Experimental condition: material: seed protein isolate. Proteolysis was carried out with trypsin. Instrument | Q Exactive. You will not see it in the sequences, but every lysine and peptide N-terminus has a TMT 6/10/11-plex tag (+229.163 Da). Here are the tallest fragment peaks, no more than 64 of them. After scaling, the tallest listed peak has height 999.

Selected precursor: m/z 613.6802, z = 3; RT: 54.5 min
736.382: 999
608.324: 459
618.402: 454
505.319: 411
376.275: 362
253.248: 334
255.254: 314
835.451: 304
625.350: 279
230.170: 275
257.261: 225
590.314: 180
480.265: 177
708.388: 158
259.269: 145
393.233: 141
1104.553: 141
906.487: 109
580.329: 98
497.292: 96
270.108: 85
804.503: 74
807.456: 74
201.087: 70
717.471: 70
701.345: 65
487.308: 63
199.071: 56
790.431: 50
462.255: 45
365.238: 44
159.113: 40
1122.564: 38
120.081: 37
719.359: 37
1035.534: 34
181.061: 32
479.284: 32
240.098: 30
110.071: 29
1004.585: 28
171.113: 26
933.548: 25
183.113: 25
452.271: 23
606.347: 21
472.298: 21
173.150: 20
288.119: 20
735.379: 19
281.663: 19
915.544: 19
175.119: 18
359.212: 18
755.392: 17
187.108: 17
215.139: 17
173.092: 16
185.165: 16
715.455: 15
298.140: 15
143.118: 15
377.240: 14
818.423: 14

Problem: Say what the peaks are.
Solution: {"b4+": 736.382, "b3+": 608.324, "y3+": 618.402, "y2+": 505.319, "y1+": 376.275, "b5+": 835.451, "tag ion": 230.170, "b3-H2O+": 590.314, "b2+": 480.265, "a4+": 708.388, "b1+": 393.233, "b8-H2O+": 1104.553, "b6+": 906.487, "a3+": 580.329, "internal AES-H2O": 270.108, "y5+": 804.503, "a5+": 807.456, "internal AE": 201.087, "y4+": 717.471, "y2-H2O+": 487.308, "b2-H2O+": 462.255, "a1+": 365.238, "internal SV-CO": 159.113, "b8+": 1122.564, "b4-NH3+": 719.359, "b7+": 1035.534, "y7+": 1004.585, "internal VA": 171.113, "y6+": 933.548, "a2+": 452.271, "internal AES": 288.119, "internal SV": 187.108, "internal AE-CO": 173.092, "internal VA-CO": 143.118, "b5-NH3+": 818.423}

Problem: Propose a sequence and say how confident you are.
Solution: {"YSQQVAESVLEK": "99%"}

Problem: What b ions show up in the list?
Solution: b1, b2, b3, b4, b5, b6, b7 and b8.

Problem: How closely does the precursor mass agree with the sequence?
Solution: Calc. m/z 613.6803, error -0.2 ppm.

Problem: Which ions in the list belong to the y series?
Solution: y1, y2, y3, y4, y5, y6 and y7.

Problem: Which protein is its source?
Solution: UspA domain-containing protein (KIW84_064127, A0A9D4WD51, Pisum sativum), residues 74 to 85.